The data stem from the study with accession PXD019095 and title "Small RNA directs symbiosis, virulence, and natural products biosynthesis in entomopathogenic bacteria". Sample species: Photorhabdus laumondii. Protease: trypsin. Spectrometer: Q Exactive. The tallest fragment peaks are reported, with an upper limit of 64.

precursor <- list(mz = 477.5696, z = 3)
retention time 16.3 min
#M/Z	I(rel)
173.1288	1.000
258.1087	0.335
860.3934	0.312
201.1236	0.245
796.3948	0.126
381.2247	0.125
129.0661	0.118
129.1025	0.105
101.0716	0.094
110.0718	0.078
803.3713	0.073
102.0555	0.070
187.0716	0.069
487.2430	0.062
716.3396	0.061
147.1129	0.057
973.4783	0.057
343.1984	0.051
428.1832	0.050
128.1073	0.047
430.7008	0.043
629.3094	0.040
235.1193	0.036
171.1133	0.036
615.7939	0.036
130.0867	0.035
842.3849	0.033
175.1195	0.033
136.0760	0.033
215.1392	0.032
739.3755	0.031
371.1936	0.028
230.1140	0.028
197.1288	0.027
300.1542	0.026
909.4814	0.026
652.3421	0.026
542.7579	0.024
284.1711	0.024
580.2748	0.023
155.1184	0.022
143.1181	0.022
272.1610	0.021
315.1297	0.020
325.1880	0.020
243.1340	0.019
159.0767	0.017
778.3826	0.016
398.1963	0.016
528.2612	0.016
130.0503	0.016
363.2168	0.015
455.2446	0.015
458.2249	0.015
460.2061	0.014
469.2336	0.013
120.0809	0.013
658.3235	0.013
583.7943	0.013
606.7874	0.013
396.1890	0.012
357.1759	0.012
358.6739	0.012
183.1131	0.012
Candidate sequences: {"TVAGEIGSSTM(+15.99)PHK": 0.99}
Modified residues: oxidation on M11
Molecular formula: C59H99N17O22S
Monoisotopic mass: 1429.6871 Da
Precursor error: -0.1 ppm
Intensity explained: 89%
Backbone bonds with an ion: 11 of 13
Residues the ladder does not order: T1-V2, G4-E5
Identified fragments:
  101.0716 AG-CO internal
  102.0555 Imm-E
  110.0718 Imm-H
  129.0661 AG internal
  129.1025 y1-H2O
  130.0867 y1-NH3
  143.1181 VA-CO internal
  147.1129 y1
  159.0767 GE-CO internal
  171.1133 VA internal
  173.1288 a2
  183.1131 b2-H2O
  187.0716 GE internal
  201.1236 b2
  215.1392 EI-CO internal
  235.1193 PH internal
  243.1340 EI internal
  258.1087 AGE internal
  272.1610 b3
  284.1711 y2
  300.1542 GEI internal
  357.1759 VAGE internal
  358.6739 y6++
  363.2168 y3-H2O
  371.1936 AGEI internal
  381.2247 y3
  430.7008 y8++
  455.2446 y9-CH4SO++
  458.2249 b5
  487.2430 y9++
  528.2612 y4
  542.7579 y10-H2O++
  580.2748 y11++
  583.7943 y12-CH4SO++
  606.7874 y12-H2O++
  615.7939 y12++
  629.3094 y5
  652.3421 y6-CH4SO
  716.3396 y6
  739.3755 y7-CH4SO
  796.3948 y8-CH4SO
  803.3713 y7
  842.3849 y8-H2O
  860.3934 y8
  909.4814 y9-CH4SO
  973.4783 y9